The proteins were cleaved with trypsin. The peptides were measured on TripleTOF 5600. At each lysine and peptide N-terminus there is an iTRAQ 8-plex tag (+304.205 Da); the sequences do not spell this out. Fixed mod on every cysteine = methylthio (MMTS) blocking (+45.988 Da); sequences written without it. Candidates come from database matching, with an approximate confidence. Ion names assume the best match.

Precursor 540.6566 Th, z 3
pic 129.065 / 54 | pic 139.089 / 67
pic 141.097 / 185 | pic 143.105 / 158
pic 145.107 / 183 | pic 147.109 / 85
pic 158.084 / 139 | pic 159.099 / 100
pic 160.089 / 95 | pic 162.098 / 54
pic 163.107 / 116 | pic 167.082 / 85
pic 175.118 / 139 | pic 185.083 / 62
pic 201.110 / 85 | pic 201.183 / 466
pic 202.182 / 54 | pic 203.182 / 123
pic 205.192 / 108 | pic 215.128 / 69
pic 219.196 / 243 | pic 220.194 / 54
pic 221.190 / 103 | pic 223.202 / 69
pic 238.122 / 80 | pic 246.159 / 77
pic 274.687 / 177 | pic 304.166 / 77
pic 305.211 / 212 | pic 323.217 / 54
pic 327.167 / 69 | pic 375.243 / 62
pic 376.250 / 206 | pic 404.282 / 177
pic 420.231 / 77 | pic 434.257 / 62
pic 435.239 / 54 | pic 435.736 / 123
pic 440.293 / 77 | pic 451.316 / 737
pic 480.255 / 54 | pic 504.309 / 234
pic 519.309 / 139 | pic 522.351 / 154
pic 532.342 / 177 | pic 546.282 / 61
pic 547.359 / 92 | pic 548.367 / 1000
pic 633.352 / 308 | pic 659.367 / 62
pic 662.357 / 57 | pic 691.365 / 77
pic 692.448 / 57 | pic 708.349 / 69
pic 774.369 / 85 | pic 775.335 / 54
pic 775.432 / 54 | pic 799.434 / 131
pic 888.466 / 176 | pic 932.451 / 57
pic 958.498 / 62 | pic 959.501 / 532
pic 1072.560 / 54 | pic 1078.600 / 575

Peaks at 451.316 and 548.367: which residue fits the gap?
The spacing of 97.051 matches proline (P), whose residue mass is 97.053.

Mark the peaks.
274.687	y2++
305.211	cleaved tag
327.167	internal PSAA
376.250	b1
451.316	y1
504.309	b2
548.367	y2
633.352	b3
799.434	b5-H2O
888.466	b6
959.501	b7

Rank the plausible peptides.
AQEPSAAIPK (very strong)

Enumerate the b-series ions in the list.
b1, b2, b3, b6 and b7.

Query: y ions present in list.
y1 and y2.